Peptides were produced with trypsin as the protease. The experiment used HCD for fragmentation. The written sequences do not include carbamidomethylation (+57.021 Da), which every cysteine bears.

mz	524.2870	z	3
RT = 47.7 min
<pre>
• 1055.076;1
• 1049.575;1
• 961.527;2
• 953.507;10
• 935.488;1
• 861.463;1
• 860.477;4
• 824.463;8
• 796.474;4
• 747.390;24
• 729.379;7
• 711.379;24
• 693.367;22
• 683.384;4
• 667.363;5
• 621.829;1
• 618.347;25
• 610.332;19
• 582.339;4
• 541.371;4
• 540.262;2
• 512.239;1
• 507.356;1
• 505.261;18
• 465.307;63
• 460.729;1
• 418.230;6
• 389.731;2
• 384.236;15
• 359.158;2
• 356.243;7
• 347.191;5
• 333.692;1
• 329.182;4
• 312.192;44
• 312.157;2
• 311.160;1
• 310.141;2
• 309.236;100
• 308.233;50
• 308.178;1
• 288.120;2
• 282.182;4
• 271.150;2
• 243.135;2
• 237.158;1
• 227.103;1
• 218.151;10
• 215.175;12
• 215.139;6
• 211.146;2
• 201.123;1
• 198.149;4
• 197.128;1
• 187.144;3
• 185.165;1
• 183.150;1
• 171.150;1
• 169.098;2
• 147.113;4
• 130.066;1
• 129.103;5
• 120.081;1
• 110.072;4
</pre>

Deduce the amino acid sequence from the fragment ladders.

Neutral mass 1569.839 Da (precursor m/z 524.2870, 3+).

y ladder as read from the C-terminus, with water plus a proton (19.018) as the base:
y1 147.113: +128.095 = K
y2 218.151: +71.038 = A
y3 347.191: +129.040 = E
y4 418.230: +71.039 = A
y5 505.261: +87.031 = S
y6 618.347: +113.086 = L/I
y7 747.390: +129.043 = E
y8 860.477: +113.087 = L/I
y9 961.527: +101.050 = T
Step from the last y ion to MH+: 609.32 = a gap of unknown composition

Stepping through the b ions from the N-terminus, beginning from a proton (1.007):
b2 271.150: +270.143 = a gap that fits N + R (order open)
b3 384.236: +113.086 = L/I
b5 610.332: +226.096 = a gap that fits E + P (order open)
b6 711.379: +101.047 = T
b7 824.463: +113.084 = L/I
b8 953.507: +129.044 = E

Together the steps give <270.143>L<226.096>TLELSAEAK, with each open stretch written as its mass. Any L could be I.

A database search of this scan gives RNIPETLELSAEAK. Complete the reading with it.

RN accounts for the 270.143 gap (calc. 270.144).
PE accounts for the 226.096 gap (calc. 226.095).
Calculated mass 1569.836 Da; observed 1569.839 Da.

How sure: confident, 99%
Labelled peaks:
129.103  y1-18
147.113  y1
201.123  y2-17
218.151  y2
271.150  b2
288.120  int(SAE)
329.182  y3-18
347.191  y3
356.243  a3
359.158  int(SAEA)
384.236  b3
418.230  y4
505.261  y5
582.339  a5
610.332  b5
618.347  y6
683.384  a6
693.367  b6-18
711.379  b6
729.379  y7-18
747.390  y7
796.474  a7
824.463  b7
860.477  y8
935.488  b8-18
953.507  b8
961.527  y9